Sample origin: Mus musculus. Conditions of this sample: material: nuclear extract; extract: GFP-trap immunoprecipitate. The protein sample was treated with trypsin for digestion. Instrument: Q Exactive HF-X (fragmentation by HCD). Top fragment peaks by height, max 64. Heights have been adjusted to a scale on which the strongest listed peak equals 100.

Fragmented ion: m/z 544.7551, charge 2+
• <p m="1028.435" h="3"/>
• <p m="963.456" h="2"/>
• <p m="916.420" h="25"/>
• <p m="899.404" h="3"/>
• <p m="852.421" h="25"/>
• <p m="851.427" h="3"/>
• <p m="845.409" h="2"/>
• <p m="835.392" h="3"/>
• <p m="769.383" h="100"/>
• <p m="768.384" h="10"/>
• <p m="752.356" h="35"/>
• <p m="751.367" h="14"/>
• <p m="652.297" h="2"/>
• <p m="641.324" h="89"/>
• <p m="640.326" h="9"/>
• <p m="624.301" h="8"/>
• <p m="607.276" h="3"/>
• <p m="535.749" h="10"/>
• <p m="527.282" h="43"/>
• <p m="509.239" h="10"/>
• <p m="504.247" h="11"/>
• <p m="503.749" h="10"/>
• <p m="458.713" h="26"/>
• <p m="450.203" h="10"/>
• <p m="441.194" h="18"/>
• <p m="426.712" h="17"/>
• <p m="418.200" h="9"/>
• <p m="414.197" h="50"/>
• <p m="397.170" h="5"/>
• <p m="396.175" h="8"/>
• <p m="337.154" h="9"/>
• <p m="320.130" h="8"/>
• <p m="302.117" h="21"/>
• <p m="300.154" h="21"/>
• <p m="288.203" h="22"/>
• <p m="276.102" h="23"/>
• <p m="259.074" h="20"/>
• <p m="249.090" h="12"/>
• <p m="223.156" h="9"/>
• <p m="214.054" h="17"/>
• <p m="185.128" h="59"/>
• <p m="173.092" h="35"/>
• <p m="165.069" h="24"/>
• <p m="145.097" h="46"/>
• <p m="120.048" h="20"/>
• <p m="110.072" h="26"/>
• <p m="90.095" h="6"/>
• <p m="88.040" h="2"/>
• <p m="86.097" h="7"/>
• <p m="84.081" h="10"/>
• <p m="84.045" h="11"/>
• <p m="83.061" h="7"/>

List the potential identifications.
ATM[Oxidation]QNLNDR[Label:13C(6)15N(4)] - near certain

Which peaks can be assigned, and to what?
y1 +R[Label:13C(6)15N(4)] (185.13) | y2 +D (300.15) | y3 +N (414.20) | y4 +L (527.28) | y5 +N (641.32) | y6 +Q (769.38) | y7 +M[Oxidation] (916.42) | y7^2+ (458.71) | y8^2+ +T (509.24) | b2 +AT (173.09) | b3 +M[Oxidation] (320.13) | y3-NH3 (397.17) | y5-NH3 (624.30) | y6-H2O (751.37) | y6-NH3 (752.36) | y7-CH4SO (852.42) | y7-CH4SO^2+ (426.71) | y7-NH3^2+ (450.20) | b3-H2O (302.12) | a2 (145.10) | p-H2O^2+ (535.75) | internal-TM[Oxidation] (249.09) | internal-M[Oxidation]Q (276.10) | immonium Q-NH3 (84.05) | immonium L/I (86.10) | immonium D (88.04)